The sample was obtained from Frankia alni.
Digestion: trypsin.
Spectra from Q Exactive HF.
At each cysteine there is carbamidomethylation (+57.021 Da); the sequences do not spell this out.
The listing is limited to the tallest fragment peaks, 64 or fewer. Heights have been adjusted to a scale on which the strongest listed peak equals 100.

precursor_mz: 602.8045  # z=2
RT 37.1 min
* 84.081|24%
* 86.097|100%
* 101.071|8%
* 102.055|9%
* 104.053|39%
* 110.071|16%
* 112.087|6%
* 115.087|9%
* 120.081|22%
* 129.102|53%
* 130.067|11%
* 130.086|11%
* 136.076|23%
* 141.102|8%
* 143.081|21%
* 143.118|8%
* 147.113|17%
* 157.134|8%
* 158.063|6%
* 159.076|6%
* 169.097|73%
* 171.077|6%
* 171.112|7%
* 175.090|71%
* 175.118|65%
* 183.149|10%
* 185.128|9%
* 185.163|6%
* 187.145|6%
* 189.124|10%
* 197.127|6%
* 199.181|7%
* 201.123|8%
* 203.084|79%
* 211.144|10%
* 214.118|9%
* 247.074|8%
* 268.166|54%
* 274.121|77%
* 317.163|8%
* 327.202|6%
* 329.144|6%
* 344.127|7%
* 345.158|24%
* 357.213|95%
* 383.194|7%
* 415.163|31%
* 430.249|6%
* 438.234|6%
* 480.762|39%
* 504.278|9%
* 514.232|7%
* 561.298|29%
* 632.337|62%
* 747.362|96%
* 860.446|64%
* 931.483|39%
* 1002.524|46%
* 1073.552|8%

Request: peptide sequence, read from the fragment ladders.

The neutral mass calculated from the precursor m/z 602.8045 and charge 2+ is 1203.594 Da.

y-ion series, C-terminus onward, starting at 19.018 (water plus a proton):
y1 175.118: +156.100 = R
y? 504.278: +329.160 = a gap of unknown composition
y? 561.298: +57.020 = G
y? 632.337: +71.039 = A
y? 747.362: +115.025 = D
y? 860.446: +113.084 = L/I
y? 931.483: +71.037 = A
y? 1002.524: +71.041 = A
y? 1073.552: +71.028 = A
Interval from the last y ion to the full peptide (MH+): 131.05 = M

b series from the N-terminal end, starting value H+ (1.007):
b2 203.084: +202.077 = a gap that could be A + M, or D + S, or T + T
b3 274.121: +71.037 = A
b4 345.158: +71.037 = A

Together the steps give MAAALDAG<gap 329.160>R, with each open stretch written as its mass. Mass does not tell L from I, so L stands for either.

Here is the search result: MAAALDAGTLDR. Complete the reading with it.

329.160 = TLD (calculated 329.159)
Total: 1203.592 Da calculated, 1203.594 Da from the precursor.

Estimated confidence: 99%
Peak annotations: 175.118 = y1 | 504.278 = y4 | 561.298 = y5 | 632.337 = y6 | 747.362 = y7 | 860.446 = y8 | 931.483 = y9 | 1002.524 = y10 | 1073.552 = y11 | 203.084 = b2 | 274.121 = b3 | 345.158 = b4 | 175.090 = a2 | 317.163 = a4 | 115.087 = internal AA-CO | 143.081 = internal AA | 157.134 = internal AL-CO | 159.076 = internal GT | 185.128 = internal AL | 214.118 = internal AAA | 327.202 = internal AAAL | 86.097 = immonium L/I | 104.053 = immonium M | 112.087 = immonium R-NH3